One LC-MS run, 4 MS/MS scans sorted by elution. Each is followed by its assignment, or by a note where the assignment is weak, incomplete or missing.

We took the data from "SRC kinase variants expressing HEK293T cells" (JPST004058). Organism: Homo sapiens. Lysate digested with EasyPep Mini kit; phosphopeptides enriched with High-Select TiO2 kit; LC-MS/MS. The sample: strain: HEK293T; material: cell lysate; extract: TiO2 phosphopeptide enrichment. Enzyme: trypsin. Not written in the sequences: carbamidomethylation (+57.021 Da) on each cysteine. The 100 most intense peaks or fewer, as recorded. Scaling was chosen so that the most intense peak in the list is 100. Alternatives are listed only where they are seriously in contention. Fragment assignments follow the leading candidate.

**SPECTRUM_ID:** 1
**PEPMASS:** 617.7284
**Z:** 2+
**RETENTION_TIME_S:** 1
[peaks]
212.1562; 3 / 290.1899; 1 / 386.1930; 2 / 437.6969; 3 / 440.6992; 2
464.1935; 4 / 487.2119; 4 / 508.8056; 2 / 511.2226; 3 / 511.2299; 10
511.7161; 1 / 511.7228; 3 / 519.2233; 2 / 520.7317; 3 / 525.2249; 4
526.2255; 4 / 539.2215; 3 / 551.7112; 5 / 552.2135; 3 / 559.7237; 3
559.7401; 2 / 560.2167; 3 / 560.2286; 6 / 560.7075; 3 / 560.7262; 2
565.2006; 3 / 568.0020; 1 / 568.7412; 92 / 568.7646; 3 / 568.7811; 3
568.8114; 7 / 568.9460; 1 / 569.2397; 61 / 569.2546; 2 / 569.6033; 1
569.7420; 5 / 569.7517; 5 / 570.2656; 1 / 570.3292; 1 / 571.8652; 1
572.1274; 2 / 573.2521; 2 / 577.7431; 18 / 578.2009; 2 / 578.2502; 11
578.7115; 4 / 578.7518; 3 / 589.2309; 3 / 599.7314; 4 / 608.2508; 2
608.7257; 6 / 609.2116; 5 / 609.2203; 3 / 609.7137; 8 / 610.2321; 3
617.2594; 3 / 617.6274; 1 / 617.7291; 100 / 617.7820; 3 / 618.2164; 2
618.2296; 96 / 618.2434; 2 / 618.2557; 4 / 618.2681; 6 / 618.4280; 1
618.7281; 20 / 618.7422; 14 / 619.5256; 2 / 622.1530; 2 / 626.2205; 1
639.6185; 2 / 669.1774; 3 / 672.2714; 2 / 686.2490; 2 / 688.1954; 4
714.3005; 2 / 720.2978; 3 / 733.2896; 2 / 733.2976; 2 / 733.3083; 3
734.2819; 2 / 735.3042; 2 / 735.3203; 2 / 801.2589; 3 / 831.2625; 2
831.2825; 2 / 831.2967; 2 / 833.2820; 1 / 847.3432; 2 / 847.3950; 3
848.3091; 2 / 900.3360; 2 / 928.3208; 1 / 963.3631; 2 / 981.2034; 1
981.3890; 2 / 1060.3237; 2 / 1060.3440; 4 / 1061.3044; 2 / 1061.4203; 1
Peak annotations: 519.2233 is y4, 560.2167 is y8²⁺, 831.2625 is b6, 1060.3440 is b8, 669.1774 is y5-NH3, 511.2226 is y8-H3PO4²⁺, 551.7112 is y8-NH3²⁺, 733.2896 is b6-H3PO4, 847.3432 is b7-H3PO4, 568.7412 is precursor-H3PO4²⁺, 608.7257 is precursor-H2O²⁺, 609.2116 is precursor-NH3²⁺, 617.7291 is precursor²⁺, 511.7228 is y8-H3PO4²⁺ iso1, 552.2135 is y8-NH3²⁺ iso1, 609.7137 is precursor-NH3²⁺ iso1, 618.2296 is precursor²⁺ iso1
Best candidate: DRYNS[Phospho]DNDR
Assignment confidence: likely
Lower-ranked matches: DRY[Phospho]NSDNDR (unlikely)
These differ only in where the modification sits.

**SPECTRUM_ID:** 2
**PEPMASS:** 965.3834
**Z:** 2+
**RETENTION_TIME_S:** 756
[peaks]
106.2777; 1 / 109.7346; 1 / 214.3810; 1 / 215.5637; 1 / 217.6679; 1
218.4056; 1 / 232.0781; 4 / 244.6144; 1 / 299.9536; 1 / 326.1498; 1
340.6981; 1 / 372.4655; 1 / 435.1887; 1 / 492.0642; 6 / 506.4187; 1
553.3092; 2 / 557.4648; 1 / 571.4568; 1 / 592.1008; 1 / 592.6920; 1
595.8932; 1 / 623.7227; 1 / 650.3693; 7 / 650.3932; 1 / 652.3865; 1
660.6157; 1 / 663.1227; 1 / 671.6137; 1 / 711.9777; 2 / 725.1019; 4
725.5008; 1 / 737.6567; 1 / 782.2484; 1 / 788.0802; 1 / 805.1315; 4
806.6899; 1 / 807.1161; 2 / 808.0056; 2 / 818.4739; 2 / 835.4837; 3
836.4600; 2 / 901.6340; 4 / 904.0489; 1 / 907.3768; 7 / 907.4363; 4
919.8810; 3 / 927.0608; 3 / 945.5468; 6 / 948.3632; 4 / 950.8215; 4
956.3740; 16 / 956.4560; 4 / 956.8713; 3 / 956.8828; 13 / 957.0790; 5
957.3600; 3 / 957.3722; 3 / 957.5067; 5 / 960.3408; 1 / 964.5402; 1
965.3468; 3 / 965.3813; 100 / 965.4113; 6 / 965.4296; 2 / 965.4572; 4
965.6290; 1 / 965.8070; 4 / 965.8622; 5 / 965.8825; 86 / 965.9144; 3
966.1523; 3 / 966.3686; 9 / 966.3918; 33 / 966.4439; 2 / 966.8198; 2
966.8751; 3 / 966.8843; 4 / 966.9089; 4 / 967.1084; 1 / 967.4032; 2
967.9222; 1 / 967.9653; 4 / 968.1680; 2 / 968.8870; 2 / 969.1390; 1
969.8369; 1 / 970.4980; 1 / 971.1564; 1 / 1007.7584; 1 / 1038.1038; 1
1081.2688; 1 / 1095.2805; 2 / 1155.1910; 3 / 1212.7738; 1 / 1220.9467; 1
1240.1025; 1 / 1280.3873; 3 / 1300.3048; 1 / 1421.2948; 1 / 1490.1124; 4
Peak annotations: 650.3693 is y6, 835.4837 is y8, 1095.2805 is b7, 1280.3873 is b9, 818.4739 is y8-NH3, 956.3740 is precursor-H2O²⁺, 965.3813 is precursor²⁺, 956.8713 is precursor-H2O²⁺ iso1, 956.8828 is precursor-H2O²⁺ iso1
Best candidate: EQCCY[Phospho]NCGKPGHLAR
Assignment confidence: possible

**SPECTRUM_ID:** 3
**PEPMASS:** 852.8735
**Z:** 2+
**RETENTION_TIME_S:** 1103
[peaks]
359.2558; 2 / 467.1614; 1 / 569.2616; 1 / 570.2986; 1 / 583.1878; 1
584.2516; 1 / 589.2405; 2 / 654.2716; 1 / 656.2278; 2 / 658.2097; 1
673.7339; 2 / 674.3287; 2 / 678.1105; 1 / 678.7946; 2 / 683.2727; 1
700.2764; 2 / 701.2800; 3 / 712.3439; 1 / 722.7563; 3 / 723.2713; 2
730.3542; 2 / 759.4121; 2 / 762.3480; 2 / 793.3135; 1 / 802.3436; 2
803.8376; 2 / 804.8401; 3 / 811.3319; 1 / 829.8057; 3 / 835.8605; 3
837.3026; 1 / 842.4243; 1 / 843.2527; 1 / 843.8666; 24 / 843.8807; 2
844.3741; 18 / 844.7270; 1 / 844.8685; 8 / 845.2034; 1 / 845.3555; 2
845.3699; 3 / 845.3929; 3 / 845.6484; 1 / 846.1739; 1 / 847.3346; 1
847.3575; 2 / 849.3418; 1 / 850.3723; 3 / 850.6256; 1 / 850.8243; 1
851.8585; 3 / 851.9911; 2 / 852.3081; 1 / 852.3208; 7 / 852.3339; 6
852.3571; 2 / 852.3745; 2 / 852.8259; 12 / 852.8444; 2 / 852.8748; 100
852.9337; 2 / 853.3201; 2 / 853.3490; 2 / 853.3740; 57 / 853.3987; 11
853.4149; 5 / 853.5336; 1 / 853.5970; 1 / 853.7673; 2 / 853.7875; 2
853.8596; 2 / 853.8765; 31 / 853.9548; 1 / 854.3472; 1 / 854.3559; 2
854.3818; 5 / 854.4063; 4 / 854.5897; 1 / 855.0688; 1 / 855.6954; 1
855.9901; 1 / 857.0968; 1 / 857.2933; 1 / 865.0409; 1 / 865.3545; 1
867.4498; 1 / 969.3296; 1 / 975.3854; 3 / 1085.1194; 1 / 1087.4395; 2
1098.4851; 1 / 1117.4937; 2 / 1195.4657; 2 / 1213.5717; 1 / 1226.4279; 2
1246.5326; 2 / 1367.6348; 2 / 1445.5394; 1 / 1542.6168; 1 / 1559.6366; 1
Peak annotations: 730.3542 is y5, 589.2405 is b5, 847.3346 is b7, 975.3854 is b8, 673.7339 is b10²⁺, 1445.5394 is b11, 723.2713 is b11²⁺, 1098.4851 is y8-H2O, 700.2764 is b6-H2O, 843.8666 is precursor-H2O²⁺, 844.3741 is precursor-H2O²⁺ iso1, 844.8685 is precursor-H2O²⁺ iso2, 845.3699 is precursor-H2O²⁺ iso3
Best candidate: EKSDEEEQQY[Phospho]VIK
Assignment confidence: probable
Modified residues: phosphorylation on Y10
Mass error: +1.9 ppm
Bonds covered: 5 of 12

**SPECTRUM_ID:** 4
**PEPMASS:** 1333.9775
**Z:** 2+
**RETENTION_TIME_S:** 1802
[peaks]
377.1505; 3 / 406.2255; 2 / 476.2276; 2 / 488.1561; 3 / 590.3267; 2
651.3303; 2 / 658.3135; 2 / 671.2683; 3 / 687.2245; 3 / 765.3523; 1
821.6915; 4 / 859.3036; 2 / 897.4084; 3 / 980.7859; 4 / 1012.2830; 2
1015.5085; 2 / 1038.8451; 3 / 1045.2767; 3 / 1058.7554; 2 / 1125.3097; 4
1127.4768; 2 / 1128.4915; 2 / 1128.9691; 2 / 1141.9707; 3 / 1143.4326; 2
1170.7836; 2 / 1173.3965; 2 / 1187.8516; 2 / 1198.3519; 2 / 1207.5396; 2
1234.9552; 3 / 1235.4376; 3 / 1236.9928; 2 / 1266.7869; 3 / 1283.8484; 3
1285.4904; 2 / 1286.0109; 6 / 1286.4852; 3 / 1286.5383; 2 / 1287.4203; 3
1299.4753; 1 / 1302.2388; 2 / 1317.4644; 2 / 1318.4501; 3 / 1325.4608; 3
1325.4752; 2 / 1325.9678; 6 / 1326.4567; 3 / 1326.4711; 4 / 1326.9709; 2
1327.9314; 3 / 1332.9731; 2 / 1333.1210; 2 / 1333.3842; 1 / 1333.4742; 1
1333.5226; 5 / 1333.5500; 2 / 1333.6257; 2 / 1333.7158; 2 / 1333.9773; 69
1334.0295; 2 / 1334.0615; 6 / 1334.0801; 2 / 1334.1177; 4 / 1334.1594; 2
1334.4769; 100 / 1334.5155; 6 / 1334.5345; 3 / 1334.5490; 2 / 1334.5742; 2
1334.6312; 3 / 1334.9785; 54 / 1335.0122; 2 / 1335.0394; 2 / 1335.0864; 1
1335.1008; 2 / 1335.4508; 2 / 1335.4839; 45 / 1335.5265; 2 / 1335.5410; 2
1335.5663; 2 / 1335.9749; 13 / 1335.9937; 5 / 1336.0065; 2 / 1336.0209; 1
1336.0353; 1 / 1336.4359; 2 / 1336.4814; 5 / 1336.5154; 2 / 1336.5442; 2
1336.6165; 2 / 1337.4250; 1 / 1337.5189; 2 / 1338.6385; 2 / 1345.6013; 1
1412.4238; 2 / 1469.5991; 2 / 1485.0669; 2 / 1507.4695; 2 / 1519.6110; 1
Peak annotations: 687.2245 is y5, 1198.3519 is y9, 377.1505 is b3, 476.2276 is b4, 1207.5396 is b11, 1469.5991 is b13, 1325.4608 is precursor-NH3²⁺, 1333.9773 is precursor²⁺, 1325.9678 is precursor-NH3²⁺ iso1, 1326.4711 is precursor-NH3²⁺ iso2, 1326.9709 is precursor-NH3²⁺ iso3
Best candidate: [Gln->pyro-Glu]-QQHVISTEEGDMMETNS[Phospho]T[Phospho]DDEK
Assignment confidence: possible
Lower-ranked matches: [Gln->pyro-Glu]-QQHVISTEEGDMMET[Phospho]NST[Phospho]DDEK (unlikely); [Gln->pyro-Glu]-QQHVISTEEGDMMET[Phospho]NS[Phospho]TDDEK (unlikely)
These differ only in where the modification sits.